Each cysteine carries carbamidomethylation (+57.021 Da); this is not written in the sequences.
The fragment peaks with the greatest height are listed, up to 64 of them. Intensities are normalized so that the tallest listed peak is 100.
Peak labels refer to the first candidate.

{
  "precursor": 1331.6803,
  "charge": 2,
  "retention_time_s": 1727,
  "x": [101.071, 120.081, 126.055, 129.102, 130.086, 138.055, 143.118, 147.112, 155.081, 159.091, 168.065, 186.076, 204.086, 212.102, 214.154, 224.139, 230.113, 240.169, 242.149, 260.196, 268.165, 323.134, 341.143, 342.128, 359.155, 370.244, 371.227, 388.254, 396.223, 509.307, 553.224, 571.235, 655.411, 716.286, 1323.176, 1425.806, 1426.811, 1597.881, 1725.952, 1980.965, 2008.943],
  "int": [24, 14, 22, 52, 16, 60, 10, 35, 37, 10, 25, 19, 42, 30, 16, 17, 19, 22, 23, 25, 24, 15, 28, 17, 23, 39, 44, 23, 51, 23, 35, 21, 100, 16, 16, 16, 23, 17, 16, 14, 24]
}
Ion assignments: 101.071 -> a(1); 120.081 -> immonium F; 129.102 -> y(1)-H2O; 130.086 -> y(1)-NH3; 147.112 -> y(1); 155.081 -> int(PG); 159.091 -> immonium W; 212.102 -> b(2)-H2O; 214.154 -> int(IQ-CO); 230.113 -> b(2); 242.149 -> int(IQ); 260.196 -> y(2); 268.165 -> int(PGI); 341.143 -> b(3)-H2O; 342.128 -> b(3)-NH3; 359.155 -> b(3); 370.244 -> y(3)-H2O; 371.227 -> y(3)-NH3; 388.254 -> y(3); 396.223 -> int(PGIQ); 509.307 -> int(PGIQL); 571.235 -> b(5)-NH3; 655.411 -> y(6); 1323.176 -> parent-NH3^2; 1425.806 -> y(13); 1426.811 -> y(13) 13C; 1725.952 -> y(16)
Suggested sequence: QTEQTYWQATPFRAVAEPGIQLK [90%]
Molecular formula: C121H184N32O36 | Calculated monoisotopic mass: 2661.3551 Da | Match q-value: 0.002 | Organism: Equus caballus

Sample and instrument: The analysed material came from Equus caballus. The sample: material: synovial fluid; extract: ProteoMiner depleted. Digestion protease: trypsin. Mass spectrometer: Q Exactive.